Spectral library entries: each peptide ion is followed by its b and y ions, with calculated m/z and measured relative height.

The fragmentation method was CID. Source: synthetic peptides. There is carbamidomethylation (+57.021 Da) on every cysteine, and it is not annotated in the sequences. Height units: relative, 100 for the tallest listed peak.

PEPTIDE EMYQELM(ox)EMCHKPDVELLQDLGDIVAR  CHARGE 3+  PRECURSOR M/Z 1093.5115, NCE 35
Mz=1937.790, ab=1.7, ion=b15
Mz=1780.980, ab=4.2, ion=y16
Mz=1723.695, ab=2.3, ion=b13
Mz=1652.885, ab=56.4, ion=y15
Mz=1626.642, ab=11.6, ion=b12
Mz=1555.833, ab=13.9, ion=y14
Mz=1552.708, ab=14.5, ion=b26^2
Mz=1509.722, ab=16.5, ion=y25^2
Mz=1498.547, ab=19.7, ion=b11
Mz=1467.655, ab=16.2, ion=b24^2
Mz=1440.806, ab=38.0, ion=y13
Mz=1428.190, ab=9.8, ion=y24^2
Mz=1411.113, ab=20.0, ion=b23^2
Mz=1364.161, ab=20.9, ion=y23^2
Mz=1361.488, ab=16.3, ion=b10
Mz=1353.599, ab=11.6, ion=b22^2
Mz=1341.737, ab=48.1, ion=y12
Mz=1299.640, ab=49.5, ion=y22^2
Mz=1268.547, ab=47.9, ion=b20^2
Mz=1212.695, ab=73.7, ion=y11
Mz=1201.457, ab=15.8, ion=b9
Mz=1169.580, ab=34.0, ion=y20^2
Mz=1147.004, ab=29.8, ion=b18^2
Mz=1105.059, ab=6.4, ion=y19^2
Mz=1099.611, ab=28.5, ion=y10
Mz=1070.417, ab=15.9, ion=b8
Mz=1039.539, ab=36.6, ion=y18^2
Mz=1033.920, ab=15.4, ion=b16^2
Mz=986.527, ab=100.0, ion=y9
Mz=969.399, ab=57.5, ion=b15^2
Mz=959.523, ab=32.1, ion=y17^2
Mz=941.374, ab=13.2, ion=b7
Mz=919.864, ab=26.9, ion=b14^2
Mz=890.994, ab=53.6, ion=y16^2
Mz=862.351, ab=10.0, ion=b13^2
Mz=858.468, ab=75.1, ion=y8
Mz=826.946, ab=29.5, ion=y15^2
Mz=813.825, ab=19.6, ion=b12^2
Mz=794.339, ab=14.0, ion=b6
Mz=778.420, ab=12.1, ion=y14^2
Mz=749.777, ab=16.7, ion=b11^2
Mz=743.441, ab=83.5, ion=y7
Mz=681.255, ab=26.0, ion=b5
Mz=671.372, ab=6.6, ion=y12^2
Mz=630.357, ab=42.8, ion=y6
Mz=573.336, ab=17.7, ion=y5
Mz=552.212, ab=11.4, ion=b4
Mz=550.309, ab=4.5, ion=y10^2
Mz=493.767, ab=8.3, ion=y9^2
Mz=458.309, ab=49.1, ion=y4
Mz=424.154, ab=7.3, ion=b3
Mz=372.224, ab=6.9, ion=y7^2
Mz=345.224, ab=7.3, ion=y3

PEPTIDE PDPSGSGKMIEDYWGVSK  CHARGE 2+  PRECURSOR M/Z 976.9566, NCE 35
Mz=1855.853, ab=0.1, ion=y17
Mz=1806.800, ab=0.1, ion=b17
Mz=1740.826, ab=0.3, ion=y16
Mz=1719.768, ab=1.0, ion=b16
Mz=1643.773, ab=0.4, ion=y15
Mz=1620.700, ab=0.7, ion=b15
Mz=1563.678, ab=1.2, ion=b14
Mz=1556.741, ab=0.7, ion=y14
Mz=1499.720, ab=0.4, ion=y13
Mz=1412.688, ab=1.6, ion=y12
Mz=1377.599, ab=1.0, ion=b13
Mz=1355.666, ab=1.1, ion=y11
Mz=1227.571, ab=4.8, ion=y10
Mz=1214.536, ab=6.1, ion=b12
Mz=1099.509, ab=2.3, ion=b11
Mz=1096.531, ab=2.8, ion=y9
Mz=983.447, ab=1.2, ion=y8
Mz=970.466, ab=0.3, ion=b10
Mz=903.904, ab=0.7, ion=b17^2
Mz=870.917, ab=100.0, ion=y16^2
Mz=860.388, ab=1.6, ion=b16^2
Mz=857.382, ab=1.3, ion=b9
Mz=854.404, ab=2.8, ion=y7
Mz=822.390, ab=1.1, ion=y15^2
Mz=810.854, ab=0.5, ion=b15^2
Mz=782.343, ab=0.4, ion=b14^2
Mz=778.874, ab=0.9, ion=y14^2
Mz=750.364, ab=0.6, ion=y13^2
Mz=739.377, ab=8.1, ion=y6
Mz=726.342, ab=2.2, ion=b8
Mz=706.848, ab=0.3, ion=y12^2
Mz=689.303, ab=0.3, ion=b13^2
Mz=678.337, ab=0.4, ion=y11^2
Mz=614.289, ab=0.3, ion=y10^2
Mz=607.772, ab=0.3, ion=b12^2
Mz=598.247, ab=0.5, ion=b7
Mz=576.314, ab=2.4, ion=y5
Mz=550.258, ab=0.3, ion=b11^2
Mz=541.225, ab=0.8, ion=b6
Mz=485.737, ab=0.1, ion=b10^2
Mz=454.193, ab=0.3, ion=b5
Mz=429.195, ab=0.3, ion=b9^2
Mz=397.172, ab=0.4, ion=b4
Mz=390.235, ab=1.3, ion=y4
Mz=333.213, ab=0.1, ion=y3
Mz=310.140, ab=0.1, ion=b3

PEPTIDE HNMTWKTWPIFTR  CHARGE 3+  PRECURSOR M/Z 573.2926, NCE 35
Mz=1234.673, ab=0.4, ion=y9
Mz=1085.499, ab=2.7, ion=b8
Mz=1048.594, ab=2.0, ion=y8
Mz=920.499, ab=18.2, ion=y7
Mz=899.419, ab=2.0, ion=b7
Mz=819.451, ab=20.4, ion=y6
Mz=798.372, ab=29.1, ion=b6
Mz=790.906, ab=45.1, ion=y12^2
Mz=772.379, ab=3.2, ion=b12^2
Mz=733.884, ab=15.7, ion=y11^2
Mz=721.856, ab=4.0, ion=b11^2
Mz=670.277, ab=18.4, ion=b5
Mz=668.364, ab=5.3, ion=y10^2
Mz=648.321, ab=3.1, ion=b10^2
Mz=633.372, ab=100.0, ion=y5
Mz=591.779, ab=1.4, ion=b9^2
Mz=543.253, ab=27.2, ion=b8^2
Mz=536.319, ab=7.8, ion=y4
Mz=524.801, ab=3.6, ion=y8^2
Mz=450.213, ab=9.4, ion=b7^2
Mz=423.235, ab=9.0, ion=y3
Mz=410.229, ab=7.7, ion=y6^2
Mz=383.150, ab=3.9, ion=b3
Mz=335.642, ab=0.2, ion=b5^2
Mz=317.190, ab=14.2, ion=y5^2
Mz=276.167, ab=1.9, ion=y2
Mz=252.109, ab=6.2, ion=b2
Mz=212.121, ab=1.6, ion=y3^2
Mz=192.078, ab=0.3, ion=b3^2
Mz=175.119, ab=1.3, ion=y1

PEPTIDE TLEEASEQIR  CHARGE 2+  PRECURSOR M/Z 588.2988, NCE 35
Mz=1074.543, ab=0.3, ion=y9
Mz=1001.479, ab=17.2, ion=b9
Mz=961.458, ab=100.0, ion=y8
Mz=888.395, ab=9.9, ion=b8
Mz=832.416, ab=56.7, ion=y7
Mz=760.336, ab=7.4, ion=b7
Mz=703.373, ab=53.0, ion=y6
Mz=632.336, ab=81.2, ion=y5
Mz=631.293, ab=8.6, ion=b6
Mz=545.304, ab=33.8, ion=y4
Mz=544.261, ab=29.9, ion=b5
Mz=537.775, ab=6.1, ion=y9^2
Mz=481.233, ab=26.3, ion=y8^2
Mz=473.224, ab=22.1, ion=b4
Mz=416.262, ab=23.7, ion=y3
Mz=352.190, ab=4.0, ion=y6^2
Mz=344.182, ab=15.4, ion=b3
Mz=288.203, ab=16.5, ion=y2
Mz=215.139, ab=26.1, ion=b2
Mz=175.119, ab=5.3, ion=y1

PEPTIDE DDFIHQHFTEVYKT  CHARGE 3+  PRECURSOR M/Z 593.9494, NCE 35
Mz=1549.780, ab=0.1, ion=y12
Mz=1532.680, ab=1.6, ion=b12
Mz=1369.617, ab=5.2, ion=b11
Mz=1270.549, ab=1.2, ion=b10
Mz=1152.568, ab=1.3, ion=y9
Mz=1141.506, ab=1.2, ion=b9
Mz=1040.458, ab=2.8, ion=b8
Mz=1024.510, ab=3.4, ion=y8
Mz=893.390, ab=17.8, ion=b7
Mz=887.451, ab=12.7, ion=y7
Mz=832.907, ab=2.9, ion=y13^2
Mz=830.891, ab=46.6, ion=b13^2
Mz=775.394, ab=35.2, ion=y12^2
Mz=766.844, ab=86.0, ion=b12^2
Mz=756.331, ab=5.5, ion=b6
Mz=740.383, ab=27.1, ion=y6
Mz=701.859, ab=37.7, ion=y11^2
Mz=685.312, ab=100.0, ion=b11^2
Mz=645.317, ab=33.8, ion=y10^2
Mz=639.335, ab=11.3, ion=y5
Mz=635.778, ab=34.6, ion=b10^2
Mz=628.273, ab=24.2, ion=b5
Mz=576.788, ab=10.4, ion=y9^2
Mz=571.257, ab=19.9, ion=b9^2
Mz=520.733, ab=32.8, ion=b8^2
Mz=512.759, ab=4.0, ion=y8^2
Mz=510.292, ab=7.2, ion=y4
Mz=491.214, ab=4.8, ion=b4
Mz=447.199, ab=24.4, ion=b7^2
Mz=444.229, ab=3.7, ion=y7^2
Mz=411.224, ab=4.8, ion=y3
Mz=378.130, ab=20.8, ion=b3
Mz=370.695, ab=0.6, ion=y6^2
Mz=320.171, ab=0.7, ion=y5^2
Mz=248.160, ab=4.3, ion=y2
Mz=231.061, ab=8.0, ion=b2
Mz=206.116, ab=0.1, ion=y3^2

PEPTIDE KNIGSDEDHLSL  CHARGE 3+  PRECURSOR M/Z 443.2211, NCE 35
Mz=972.427, ab=0.1, ion=y9
Mz=915.405, ab=0.1, ion=y8
Mz=859.379, ab=0.1, ion=b8
Mz=828.373, ab=0.3, ion=y7
Mz=744.352, ab=0.3, ion=b7
Mz=713.346, ab=3.3, ion=y6
Mz=615.310, ab=3.7, ion=b6
Mz=598.781, ab=100.0, ion=b11^2
Mz=584.304, ab=8.0, ion=y5
Mz=555.265, ab=23.7, ion=b10^2
Mz=543.259, ab=1.5, ion=y10^2
Mz=500.283, ab=2.8, ion=b5
Mz=498.723, ab=2.2, ion=b9^2
Mz=486.717, ab=3.0, ion=y9^2
Mz=469.277, ab=0.7, ion=y4
Mz=458.206, ab=0.8, ion=y8^2
Mz=430.193, ab=2.0, ion=b8^2
Mz=414.690, ab=5.3, ion=y7^2
Mz=413.251, ab=2.1, ion=b4
Mz=372.680, ab=6.7, ion=b7^2
Mz=357.177, ab=3.4, ion=y6^2
Mz=356.229, ab=3.9, ion=b3
Mz=332.218, ab=0.9, ion=y3
Mz=308.158, ab=3.1, ion=b6^2
Mz=292.656, ab=0.3, ion=y5^2
Mz=250.645, ab=0.7, ion=b5^2
Mz=243.145, ab=0.6, ion=b2
Mz=235.142, ab=0.1, ion=y4^2
Mz=219.134, ab=5.0, ion=y2
Mz=207.129, ab=0.4, ion=b4^2
Mz=132.102, ab=5.0, ion=y1

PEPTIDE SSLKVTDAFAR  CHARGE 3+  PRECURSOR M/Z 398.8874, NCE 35
Mz=949.499, ab=0.1, ion=b9
Mz=802.430, ab=4.9, ion=b8
Mz=779.405, ab=0.8, ion=y7
Mz=731.393, ab=8.1, ion=b7
Mz=680.336, ab=0.4, ion=y6
Mz=616.366, ab=2.8, ion=b6
Mz=579.289, ab=5.7, ion=y5
Mz=554.311, ab=7.3, ion=y10^2
Mz=515.319, ab=4.2, ion=b5
Mz=510.795, ab=43.3, ion=y9^2
Mz=510.772, ab=43.3, ion=b10^2
Mz=475.253, ab=4.0, ion=b9^2
Mz=464.262, ab=11.2, ion=y4
Mz=454.253, ab=8.7, ion=y8^2
Mz=416.250, ab=0.7, ion=b4
Mz=393.224, ab=100.0, ion=y3
Mz=390.206, ab=3.8, ion=y7^2
Mz=366.200, ab=10.9, ion=b7^2
Mz=340.672, ab=3.5, ion=y6^2
Mz=308.687, ab=3.9, ion=b6^2
Mz=290.148, ab=4.4, ion=y5^2
Mz=288.155, ab=1.1, ion=b3
Mz=258.163, ab=0.2, ion=b5^2
Mz=246.156, ab=21.4, ion=y2
Mz=232.634, ab=8.0, ion=y4^2
Mz=208.629, ab=0.1, ion=b4^2
Mz=197.116, ab=6.7, ion=y3^2
Mz=175.119, ab=11.3, ion=y1
Mz=175.071, ab=11.3, ion=b2

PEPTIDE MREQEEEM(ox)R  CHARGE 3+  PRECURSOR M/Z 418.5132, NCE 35
Mz=803.335, ab=3.7, ion=b6
Mz=709.282, ab=5.4, ion=y5
Mz=674.293, ab=19.7, ion=b5
Mz=580.240, ab=82.3, ion=y4
Mz=561.746, ab=76.1, ion=y8^2
Mz=545.250, ab=26.8, ion=b4
Mz=483.695, ab=9.4, ion=y7^2
Mz=466.693, ab=20.7, ion=b7^2
Mz=451.197, ab=80.4, ion=y3
Mz=419.174, ab=3.4, ion=y6^2
Mz=402.171, ab=100.0, ion=b6^2
Mz=355.145, ab=14.9, ion=y5^2
Mz=337.650, ab=68.6, ion=b5^2
Mz=322.154, ab=50.3, ion=y2
Mz=290.623, ab=19.7, ion=y4^2
Mz=288.149, ab=25.0, ion=b2
Mz=273.129, ab=20.4, ion=b4^2
Mz=226.102, ab=5.9, ion=y3^2
Mz=209.099, ab=2.8, ion=b3^2
Mz=175.119, ab=29.9, ion=y1

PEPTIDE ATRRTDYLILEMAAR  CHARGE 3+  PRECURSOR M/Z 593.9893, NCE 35
Mz=1332.727, ab=0.1, ion=b11
Mz=1295.666, ab=0.3, ion=y11
Mz=1203.684, ab=0.1, ion=b10
Mz=1194.619, ab=0.5, ion=y10
Mz=1090.600, ab=0.4, ion=b9
Mz=1079.592, ab=30.2, ion=y9
Mz=977.516, ab=0.4, ion=b8
Mz=916.528, ab=4.4, ion=y8
Mz=864.432, ab=0.3, ion=b7
Mz=804.438, ab=9.3, ion=y13^2
Mz=803.444, ab=20.0, ion=y7
Mz=803.424, ab=20.0, ion=b14^2
Mz=767.906, ab=16.7, ion=b13^2
Mz=732.387, ab=9.6, ion=b12^2
Mz=726.387, ab=2.1, ion=y12^2
Mz=701.369, ab=1.8, ion=b6
Mz=690.360, ab=18.1, ion=y6
Mz=666.867, ab=22.6, ion=b11^2
Mz=648.337, ab=0.5, ion=y11^2
Mz=602.346, ab=6.7, ion=b10^2
Mz=586.342, ab=0.8, ion=b5
Mz=577.276, ab=11.9, ion=y5
Mz=545.804, ab=7.8, ion=b9^2
Mz=540.299, ab=0.7, ion=y9^2
Mz=489.262, ab=9.4, ion=b8^2
Mz=485.294, ab=0.9, ion=b4
Mz=458.768, ab=1.0, ion=y8^2
Mz=448.234, ab=11.4, ion=y4
Mz=432.720, ab=7.7, ion=b7^2
Mz=402.226, ab=0.4, ion=y7^2
Mz=351.188, ab=100.0, ion=b6^2
Mz=345.684, ab=0.7, ion=y6^2
Mz=329.193, ab=6.3, ion=b3
Mz=317.193, ab=1.3, ion=y3
Mz=293.675, ab=2.9, ion=b5^2
Mz=289.142, ab=0.5, ion=y5^2
Mz=246.156, ab=0.7, ion=y2
Mz=243.151, ab=2.3, ion=b4^2
Mz=175.119, ab=1.8, ion=y1
Mz=173.092, ab=0.2, ion=b2

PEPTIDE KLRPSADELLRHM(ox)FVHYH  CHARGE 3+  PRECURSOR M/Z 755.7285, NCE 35
Mz=1416.807, ab=0.1, ion=b12
Mz=1279.748, ab=1.2, ion=b11
Mz=1255.615, ab=0.4, ion=y9
Mz=1142.531, ab=0.6, ion=y8
Mz=1123.647, ab=1.5, ion=b10
Mz=1069.042, ab=1.9, ion=y17^2
Mz=1055.554, ab=100.0, ion=b17^2
Mz=1012.500, ab=1.6, ion=y16^2
Mz=1010.563, ab=12.8, ion=b9
Mz=986.430, ab=2.3, ion=y7
Mz=974.023, ab=62.2, ion=b16^2
Mz=934.449, ab=10.5, ion=y15^2
Mz=905.493, ab=41.4, ion=b15^2
Mz=897.479, ab=16.2, ion=b8
Mz=855.959, ab=5.5, ion=b14^2
Mz=849.371, ab=2.3, ion=y6
Mz=842.407, ab=4.1, ion=y13^2
Mz=806.888, ab=0.6, ion=y12^2
Mz=782.425, ab=3.3, ion=b13^2
Mz=768.436, ab=24.2, ion=b7
Mz=749.375, ab=0.3, ion=y11^2
Mz=708.907, ab=6.5, ion=b12^2
Mz=702.336, ab=4.2, ion=y5
Mz=684.853, ab=9.0, ion=y10^2
Mz=653.409, ab=4.1, ion=b6
Mz=640.378, ab=35.3, ion=b11^2
Mz=628.311, ab=11.4, ion=y9^2
Mz=582.372, ab=2.6, ion=b5
Mz=562.327, ab=1.9, ion=b10^2
Mz=555.267, ab=2.6, ion=y4
Mz=495.340, ab=1.2, ion=b4
Mz=493.719, ab=0.8, ion=y7^2
Mz=456.199, ab=7.5, ion=y3
Mz=449.243, ab=0.6, ion=b8^2
Mz=425.189, ab=2.7, ion=y6^2
Mz=398.287, ab=4.1, ion=b3
Mz=327.208, ab=0.5, ion=b6^2
Mz=319.140, ab=12.9, ion=y2
Mz=278.137, ab=0.2, ion=y4^2
Mz=248.174, ab=0.1, ion=b4^2
Mz=242.186, ab=0.3, ion=b2

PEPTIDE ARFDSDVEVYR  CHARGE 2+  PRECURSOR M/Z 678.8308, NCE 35
Mz=1182.543, ab=13.5, ion=b10
Mz=1129.516, ab=24.4, ion=y9
Mz=1019.479, ab=20.5, ion=b9
Mz=982.448, ab=11.7, ion=y8
Mz=920.411, ab=39.3, ion=b8
Mz=867.421, ab=57.4, ion=y7
Mz=791.368, ab=6.6, ion=b7
Mz=780.389, ab=6.9, ion=y6
Mz=692.300, ab=81.1, ion=b6
Mz=665.362, ab=100.0, ion=y5
Mz=643.312, ab=2.9, ion=y10^2
Mz=577.273, ab=3.0, ion=b5
Mz=566.293, ab=8.5, ion=y4
Mz=565.262, ab=0.5, ion=y9^2
Mz=510.243, ab=0.8, ion=b9^2
Mz=490.241, ab=62.2, ion=b4
Mz=460.709, ab=1.9, ion=b8^2
Mz=437.251, ab=35.3, ion=y3
Mz=434.214, ab=0.6, ion=y7^2
Mz=396.188, ab=0.6, ion=b7^2
Mz=375.214, ab=3.2, ion=b3
Mz=338.182, ab=5.4, ion=y2
Mz=333.184, ab=0.2, ion=y5^2
Mz=289.140, ab=0.4, ion=b5^2
Mz=228.146, ab=6.6, ion=b2

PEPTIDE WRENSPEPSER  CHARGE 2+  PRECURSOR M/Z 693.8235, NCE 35
Mz=1212.528, ab=20.3, ion=b10
Mz=1200.560, ab=0.1, ion=y10
Mz=1083.485, ab=2.5, ion=b9
Mz=1044.459, ab=19.4, ion=y9
Mz=996.453, ab=0.9, ion=b8
Mz=915.417, ab=11.8, ion=y8
Mz=899.401, ab=100.0, ion=b7
Mz=801.374, ab=8.9, ion=y7
Mz=770.358, ab=2.8, ion=b6
Mz=714.342, ab=18.3, ion=y6
Mz=673.305, ab=12.3, ion=b5
Mz=617.289, ab=1.5, ion=y5
Mz=606.768, ab=1.0, ion=b10^2
Mz=600.784, ab=3.4, ion=y10^2
Mz=586.273, ab=5.0, ion=b4
Mz=542.246, ab=0.6, ion=b9^2
Mz=522.733, ab=0.7, ion=y9^2
Mz=498.730, ab=0.3, ion=b8^2
Mz=488.246, ab=96.9, ion=y4
Mz=472.230, ab=6.0, ion=b3
Mz=458.212, ab=0.8, ion=y8^2
Mz=450.204, ab=0.2, ion=b7^2
Mz=401.190, ab=0.5, ion=y7^2
Mz=391.194, ab=0.9, ion=y3
Mz=385.683, ab=0.3, ion=b6^2
Mz=343.188, ab=6.4, ion=b2
Mz=337.156, ab=0.1, ion=b5^2
Mz=309.148, ab=2.7, ion=y5^2
Mz=304.162, ab=1.3, ion=y2

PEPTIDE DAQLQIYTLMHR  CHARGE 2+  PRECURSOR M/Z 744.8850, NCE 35
Mz=1314.651, ab=8.6, ion=b11
Mz=1302.699, ab=0.7, ion=y10
Mz=1177.592, ab=5.1, ion=b10
Mz=1174.640, ab=19.8, ion=y9
Mz=1061.556, ab=60.2, ion=y8
Mz=1046.552, ab=6.4, ion=b9
Mz=933.497, ab=74.6, ion=y7
Mz=933.468, ab=74.6, ion=b8
Mz=832.420, ab=7.0, ion=b7
Mz=820.413, ab=100.0, ion=y6
Mz=687.372, ab=23.3, ion=y11^2
Mz=669.357, ab=20.3, ion=b6
Mz=657.350, ab=39.0, ion=y5
Mz=651.853, ab=12.0, ion=y10^2
Mz=587.824, ab=14.8, ion=y9^2
Mz=556.302, ab=30.2, ion=y4
Mz=556.273, ab=30.2, ion=b5
Mz=531.282, ab=3.4, ion=y8^2
Mz=467.252, ab=3.5, ion=y7^2
Mz=443.218, ab=29.2, ion=y3
Mz=428.214, ab=20.1, ion=b4
Mz=315.130, ab=20.2, ion=b3
Mz=312.178, ab=11.8, ion=y2

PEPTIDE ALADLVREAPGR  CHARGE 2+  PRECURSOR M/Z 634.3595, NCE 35
Mz=1196.675, ab=0.1, ion=y11
Mz=1093.600, ab=10.3, ion=b11
Mz=1083.591, ab=0.8, ion=y10
Mz=1036.579, ab=0.5, ion=b10
Mz=1012.553, ab=0.5, ion=y9
Mz=939.526, ab=24.4, ion=b9
Mz=897.526, ab=0.8, ion=y8
Mz=868.489, ab=33.3, ion=b8
Mz=784.442, ab=1.1, ion=y7
Mz=739.446, ab=8.3, ion=b7
Mz=685.374, ab=2.0, ion=y6
Mz=598.841, ab=3.9, ion=y11^2
Mz=583.345, ab=2.5, ion=b6
Mz=547.304, ab=1.3, ion=b11^2
Mz=542.299, ab=6.6, ion=y10^2
Mz=529.273, ab=12.1, ion=y5
Mz=518.793, ab=1.8, ion=b10^2
Mz=506.780, ab=8.5, ion=y9^2
Mz=484.277, ab=3.9, ion=b5
Mz=470.267, ab=2.5, ion=b9^2
Mz=449.267, ab=100.0, ion=y8^2
Mz=434.748, ab=0.5, ion=b8^2
Mz=400.230, ab=31.4, ion=y4
Mz=392.725, ab=2.0, ion=y7^2
Mz=371.193, ab=4.0, ion=b4
Mz=370.227, ab=0.4, ion=b7^2
Mz=343.191, ab=2.3, ion=y6^2
Mz=329.193, ab=10.9, ion=y3
Mz=256.166, ab=0.9, ion=b3
Mz=232.140, ab=0.9, ion=y2
Mz=185.128, ab=1.7, ion=b2
Mz=175.119, ab=0.1, ion=y1